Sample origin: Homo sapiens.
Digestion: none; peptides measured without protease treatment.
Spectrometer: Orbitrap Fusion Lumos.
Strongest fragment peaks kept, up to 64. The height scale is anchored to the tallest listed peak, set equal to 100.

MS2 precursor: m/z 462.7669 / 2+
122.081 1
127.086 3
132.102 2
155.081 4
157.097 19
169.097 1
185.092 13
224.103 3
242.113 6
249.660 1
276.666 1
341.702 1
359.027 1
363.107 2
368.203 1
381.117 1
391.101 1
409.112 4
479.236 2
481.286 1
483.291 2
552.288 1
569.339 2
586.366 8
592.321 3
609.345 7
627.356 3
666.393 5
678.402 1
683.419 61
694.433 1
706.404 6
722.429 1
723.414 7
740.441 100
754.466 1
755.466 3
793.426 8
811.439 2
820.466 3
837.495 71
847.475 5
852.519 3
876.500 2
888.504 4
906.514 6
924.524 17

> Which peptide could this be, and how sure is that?
1. SPGPGRLQL (confident)

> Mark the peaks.
* 127.086 = int(PG-CO)
* 132.102 = y1+
* 155.081 = int(PG)
* 157.097 = a2+
* 185.092 = b2+
* 224.103 = b3-H2O+
* 242.113 = b3+
* 368.203 = int(GPGR)
* 552.288 = b6+
* 569.339 = y5-NH3+
* 586.366 = y5+
* 666.393 = y6-NH3+
* 683.419 = y6+
* 723.414 = y7-NH3+
* 740.441 = y7+
* 793.426 = b8+
* 820.466 = y8-NH3+
* 837.495 = y8+
* 924.524 = precursor+